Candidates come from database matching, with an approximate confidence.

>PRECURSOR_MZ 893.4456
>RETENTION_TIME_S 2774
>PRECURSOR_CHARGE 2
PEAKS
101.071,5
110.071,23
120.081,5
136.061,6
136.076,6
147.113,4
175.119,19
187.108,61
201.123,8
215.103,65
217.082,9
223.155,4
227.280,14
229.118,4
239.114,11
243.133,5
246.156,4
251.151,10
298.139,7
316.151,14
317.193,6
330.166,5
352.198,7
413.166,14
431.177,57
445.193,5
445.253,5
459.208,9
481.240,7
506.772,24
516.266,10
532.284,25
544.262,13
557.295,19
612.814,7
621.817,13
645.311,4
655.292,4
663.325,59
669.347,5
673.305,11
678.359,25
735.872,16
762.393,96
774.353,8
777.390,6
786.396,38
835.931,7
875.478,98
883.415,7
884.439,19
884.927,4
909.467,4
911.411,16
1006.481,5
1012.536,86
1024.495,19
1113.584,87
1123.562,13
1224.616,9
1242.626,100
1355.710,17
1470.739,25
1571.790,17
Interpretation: DVTDIETHLVMSQAAR - 99%
Mods: none | Calculated mass: 1784.8727 Da | Precursor error: +2.2 ppm | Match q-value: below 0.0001 | Stretches of unproven order: none
Fragment assignments: imm. Q 101.071, imm. H 110.071, y1 175.119, a2 187.108, internal VT 201.123, b2 215.103, internal TD 217.082, internal HL-CO 223.155, internal DI 229.118, internal TH 239.114, internal IE 243.133, y2 246.156, internal HL 251.151, b3-H2O 298.139, b3 316.151, y3 317.193, internal TDI 330.166, internal THL 352.198, b4-H2O 413.166, b4 431.177, y4 445.253, internal TDIE 459.208, internal IETH 481.240, y9^2+ 506.772, a5 516.266, y5 532.284, b5 544.262, y10^2+ 557.295, y11-H2O^2+ 612.814, y11^2+ 621.817, y6-H2O 645.311, b6-H2O 655.292, y6 663.325, y12-H2O^2+ 669.347, b6 673.305, y12^2+ 678.359, y13^2+ 735.872, y7 762.393, b7 774.353, y14-H2O^2+ 777.390, y14^2+ 786.396, y15^2+ 835.931, y8 875.478, a8 883.415, precursor-H2O^2+ 884.439, precursor-NH3^2+ 884.927, b8 911.411, b9-H2O 1006.481, y9 1012.536, b9 1024.495, y10 1113.584, b10 1123.562, y11-H2O 1224.616, y11 1242.626, y12 1355.710, y13 1470.739, y14 1571.790

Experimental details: Proteolysis: trypsin. Ion dissociation was performed by HCD.